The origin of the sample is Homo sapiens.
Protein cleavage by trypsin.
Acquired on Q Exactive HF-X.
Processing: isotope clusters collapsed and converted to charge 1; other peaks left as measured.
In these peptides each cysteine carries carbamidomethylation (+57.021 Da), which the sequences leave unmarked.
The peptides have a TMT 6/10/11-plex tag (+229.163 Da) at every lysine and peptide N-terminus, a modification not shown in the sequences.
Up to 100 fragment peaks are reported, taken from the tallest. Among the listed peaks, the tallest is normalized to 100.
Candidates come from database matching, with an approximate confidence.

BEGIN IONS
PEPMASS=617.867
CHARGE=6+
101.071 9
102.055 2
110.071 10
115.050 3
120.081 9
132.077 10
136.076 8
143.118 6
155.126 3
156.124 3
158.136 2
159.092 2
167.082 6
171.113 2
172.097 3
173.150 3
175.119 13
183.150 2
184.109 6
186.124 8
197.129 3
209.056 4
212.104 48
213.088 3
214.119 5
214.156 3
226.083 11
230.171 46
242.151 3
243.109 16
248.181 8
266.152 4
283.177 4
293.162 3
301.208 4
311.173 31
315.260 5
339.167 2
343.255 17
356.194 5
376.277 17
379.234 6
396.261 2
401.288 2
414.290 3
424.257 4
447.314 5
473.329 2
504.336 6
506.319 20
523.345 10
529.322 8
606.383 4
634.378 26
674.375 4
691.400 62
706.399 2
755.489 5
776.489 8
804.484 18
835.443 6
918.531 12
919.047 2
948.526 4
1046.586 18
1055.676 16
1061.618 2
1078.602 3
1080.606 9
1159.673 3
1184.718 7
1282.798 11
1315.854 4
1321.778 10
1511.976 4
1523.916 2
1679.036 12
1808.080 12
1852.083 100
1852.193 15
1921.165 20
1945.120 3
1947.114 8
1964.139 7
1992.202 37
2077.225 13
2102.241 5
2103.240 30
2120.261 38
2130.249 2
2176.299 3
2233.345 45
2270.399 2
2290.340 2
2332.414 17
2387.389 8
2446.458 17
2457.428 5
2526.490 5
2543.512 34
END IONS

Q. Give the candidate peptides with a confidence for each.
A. LYQGINQLPNVIQALEKHEGKHQK
Confidence: 99%

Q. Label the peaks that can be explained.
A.
  101.071 Imm-Q
  102.055 Imm-E
  110.071 Imm-H
  136.076 Imm-Y
  143.118 internal GI-CO
  171.113 internal GI
  184.109 internal PN-CO
  186.124 internal NV-CO
  212.104 internal PN
  214.119 internal NV
  214.156 internal QL-CO
  230.171 intact tag
  242.151 internal QL
  243.109 internal NQ
  311.173 internal PNV
  315.260 a(1)
  343.255 b(1)
  356.194 internal INQ
  376.277 y(1)
  424.257 internal LPNV
  504.336 y(2)
  506.319 b(2)
  606.383 a(3)
  634.378 b(3)
  674.375 b(4)-NH3
  691.400 b(4)
  776.489 a(5)
  804.484 b(5)
  918.531 b(6)
  1046.586 b(7)
  1055.676 y(5)
  1159.673 b(8)
  1184.718 y(6)
  1321.778 y(7)
  1679.036 y(8)
  1808.080 y(9)
  1921.165 y(10)
  1992.202 y(11)
  2102.241 y(12)-H2O
  2103.240 y(12)-NH3
  2120.261 y(12)
  2233.345 y(13)
  2332.414 y(14)
  2446.458 y(15)
  2526.490 y(16)-NH3
  2543.512 y(16)

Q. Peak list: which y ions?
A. y1, y2, y5, y6, y7, y8, y9, y10, y11, y12, y13, y14, y15 and y16.

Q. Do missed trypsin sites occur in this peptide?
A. The count is 2, after K17 and K21.

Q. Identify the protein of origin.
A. DNA mismatch repair protein Msh2 (MSH2, P43246), residues 407 to 430.